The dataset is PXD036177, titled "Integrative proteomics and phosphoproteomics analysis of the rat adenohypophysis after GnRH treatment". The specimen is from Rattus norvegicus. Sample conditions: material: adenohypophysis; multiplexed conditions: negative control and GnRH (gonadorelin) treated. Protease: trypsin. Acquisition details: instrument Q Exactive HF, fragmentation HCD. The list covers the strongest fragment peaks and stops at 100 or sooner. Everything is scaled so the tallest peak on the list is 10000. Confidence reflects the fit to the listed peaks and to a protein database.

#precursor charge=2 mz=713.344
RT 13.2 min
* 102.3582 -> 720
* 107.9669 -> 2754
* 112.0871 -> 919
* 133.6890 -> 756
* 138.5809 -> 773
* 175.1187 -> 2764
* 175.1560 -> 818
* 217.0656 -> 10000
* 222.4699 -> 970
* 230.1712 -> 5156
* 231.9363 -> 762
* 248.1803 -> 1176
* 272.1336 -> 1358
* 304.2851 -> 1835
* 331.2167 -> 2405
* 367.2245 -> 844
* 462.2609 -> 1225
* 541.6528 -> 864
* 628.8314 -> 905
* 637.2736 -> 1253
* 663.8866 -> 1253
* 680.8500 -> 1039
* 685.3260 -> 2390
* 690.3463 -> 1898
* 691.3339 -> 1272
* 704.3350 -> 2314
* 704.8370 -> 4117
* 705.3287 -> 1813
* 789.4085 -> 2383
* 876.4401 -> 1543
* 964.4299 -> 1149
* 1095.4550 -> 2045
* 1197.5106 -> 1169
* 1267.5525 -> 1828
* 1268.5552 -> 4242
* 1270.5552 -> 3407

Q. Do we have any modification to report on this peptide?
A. Yes. To be listed: a TMT 6/10/11-plex tag on the N-terminus and carbamidomethylation on C8.

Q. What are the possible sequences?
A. [TMT6plex]-TMNNVSTC[Carbamidomethyl]NR [99%]

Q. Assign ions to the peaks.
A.
175.1187 → y1
637.2736 → y5
964.4299 → y8
1095.4550 → y9
331.2167 → b1
462.2609 → b2
690.3463 → b4
789.4085 → b5
876.4401 → b6
272.1336 → y2-NH3
704.3350 → precursor-H2O^2+
704.8370 → precursor-NH3^2+
112.0871 → imm R-NH3
230.1712 → whole tag

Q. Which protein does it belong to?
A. TRAF-type zinc finger domain-containing protein 1 (Trafd1, Q99MM4), residues 454 to 463.

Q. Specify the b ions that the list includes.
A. b1, b2, b4, b5 and b6.

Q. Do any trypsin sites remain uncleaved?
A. No missed cleavages.

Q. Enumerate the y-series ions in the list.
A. y1, y5, y8 and y9.